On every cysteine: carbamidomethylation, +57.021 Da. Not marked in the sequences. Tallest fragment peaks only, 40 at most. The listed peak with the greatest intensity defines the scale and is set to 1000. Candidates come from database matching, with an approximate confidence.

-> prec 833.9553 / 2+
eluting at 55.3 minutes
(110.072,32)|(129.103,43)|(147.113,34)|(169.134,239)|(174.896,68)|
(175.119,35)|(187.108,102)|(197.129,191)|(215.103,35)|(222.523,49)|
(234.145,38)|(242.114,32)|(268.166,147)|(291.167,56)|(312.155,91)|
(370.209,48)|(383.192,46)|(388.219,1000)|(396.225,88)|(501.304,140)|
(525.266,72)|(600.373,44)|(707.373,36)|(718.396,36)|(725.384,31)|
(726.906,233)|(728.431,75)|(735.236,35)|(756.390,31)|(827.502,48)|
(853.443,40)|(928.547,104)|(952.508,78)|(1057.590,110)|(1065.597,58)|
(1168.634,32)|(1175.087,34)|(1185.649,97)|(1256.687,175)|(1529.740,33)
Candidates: {"DVPVAQETVQVIPGSK": "99%"}
PTMs: none; Explained intensity: 84%; From protein: Oxysterol-binding protein-related protein 2 (OSBPL2, Q9H1P3); Residues: 346-361; Observed mass: 1665.896 Da; Order not fixed by the main ion series: D1-V2
Peak annotations: 129.103 is y1-H2O | 147.113 is y1 | 169.134 is internal VP-CO | 187.108 is a2 | 197.129 is internal VP | 215.103 is b2 | 234.145 is y2 | 242.114 is internal PGS | 268.166 is internal PVA | 291.167 is y3 | 312.155 is b3 | 370.209 is y4-H2O | 388.219 is y4 | 396.225 is internal PVAQ | 501.304 is y5 | 525.266 is internal PVAQE | 600.373 is y6 | 718.396 is y14-NH3^2+ | 726.906 is y14^2+ | 728.431 is y7 | 827.502 is y8 | 928.547 is y9 | 1057.590 is y10 | 1185.649 is y11 | 1256.687 is y12

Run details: Derived from Homo sapiens. Sample details: material: bladder tissue; method: LC-MS/MS, Q Exactive HF. Fragmentation was carried out by HCD.